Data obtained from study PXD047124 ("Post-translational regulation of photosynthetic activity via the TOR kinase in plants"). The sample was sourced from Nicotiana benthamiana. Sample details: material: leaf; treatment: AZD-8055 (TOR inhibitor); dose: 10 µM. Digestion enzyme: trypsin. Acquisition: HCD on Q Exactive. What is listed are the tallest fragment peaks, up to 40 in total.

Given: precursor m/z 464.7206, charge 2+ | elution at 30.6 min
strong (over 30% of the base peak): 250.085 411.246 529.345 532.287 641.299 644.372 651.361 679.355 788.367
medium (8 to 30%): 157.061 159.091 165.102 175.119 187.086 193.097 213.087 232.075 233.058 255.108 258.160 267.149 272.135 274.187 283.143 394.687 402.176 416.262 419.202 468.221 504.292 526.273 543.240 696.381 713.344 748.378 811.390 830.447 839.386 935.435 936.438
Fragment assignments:
y2 +C(+57.02)A 250.085
b2 +DR 272.135
b3 +F 419.202
b4 +L 532.287
b5 +F 679.355
b6 +C(+57.02) 839.386
y2-H2O 232.075
b2-NH3 255.108
b3-NH3 402.176
a4 504.292
a5 651.361
a6 811.390
Putative peptide: DRFLFC(+57.02)A [98%]
Chemical formula: C42H61N11O11S; Calculated mass: 927.4273 Da; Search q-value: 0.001; Peptide ends: one end was not made by the enzyme; Residues whose order the peaks leave open: D1-R2